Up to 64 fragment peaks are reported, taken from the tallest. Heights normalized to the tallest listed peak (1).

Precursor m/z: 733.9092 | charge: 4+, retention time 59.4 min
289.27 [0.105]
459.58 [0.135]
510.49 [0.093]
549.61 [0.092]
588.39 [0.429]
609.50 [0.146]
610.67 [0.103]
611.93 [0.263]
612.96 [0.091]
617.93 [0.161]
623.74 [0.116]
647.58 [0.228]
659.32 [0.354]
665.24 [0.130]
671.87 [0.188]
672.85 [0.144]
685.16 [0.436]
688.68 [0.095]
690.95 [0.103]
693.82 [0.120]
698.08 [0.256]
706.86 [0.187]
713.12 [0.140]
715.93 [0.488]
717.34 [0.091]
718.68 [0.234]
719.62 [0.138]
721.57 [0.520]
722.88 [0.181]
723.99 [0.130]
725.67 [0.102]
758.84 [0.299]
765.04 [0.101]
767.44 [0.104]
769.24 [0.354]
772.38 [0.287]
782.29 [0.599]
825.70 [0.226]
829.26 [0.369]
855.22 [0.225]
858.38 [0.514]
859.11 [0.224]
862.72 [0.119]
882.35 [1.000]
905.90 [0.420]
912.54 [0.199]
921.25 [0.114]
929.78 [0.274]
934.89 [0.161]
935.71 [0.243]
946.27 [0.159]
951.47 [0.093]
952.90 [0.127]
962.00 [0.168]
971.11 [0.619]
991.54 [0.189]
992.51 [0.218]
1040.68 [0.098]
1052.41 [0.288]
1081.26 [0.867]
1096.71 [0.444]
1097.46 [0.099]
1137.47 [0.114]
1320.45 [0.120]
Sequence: VVDNSIIPIIPSAHIQTAAYGIAEVAAAK
Conf.: 0.99
Elemental formula: C133H218N34O40; Calculated monoisotopic mass: 2931.6070 Da; Error: +0.3 ppm; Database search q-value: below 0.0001
Fragment annotation: y3+ 289.27 | y6+ 588.39 | y7+ 659.32 | y8+ 772.38 | y9+ 829.26 | y10+ 992.51 | y19++ 934.89 | y19+++ 623.74 | y20++ 991.54 | y22++ 1096.71 | y23+++ 769.24 | b9+ 951.47 | b18++ 935.71 | b19++ 971.11 | b20++ 1052.41 | b21++ 1081.26 | b22++ 1137.47 | b19-H2O++ 962.00

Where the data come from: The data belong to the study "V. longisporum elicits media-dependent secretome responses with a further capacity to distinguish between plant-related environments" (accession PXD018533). The sample was sourced from Verticillium longisporum. Sample details: strain: Vl43; material: culture supernatant (exoproteome); medium: simulated xylem medium; time: 4 days in test medium after 4 days pre-culture. Proteins were proteolysed with trypsin. Instrument and fragmentation method: LTQ Orbitrap Velos, CID. Expect fragment mass errors of up to 0.5 m/z.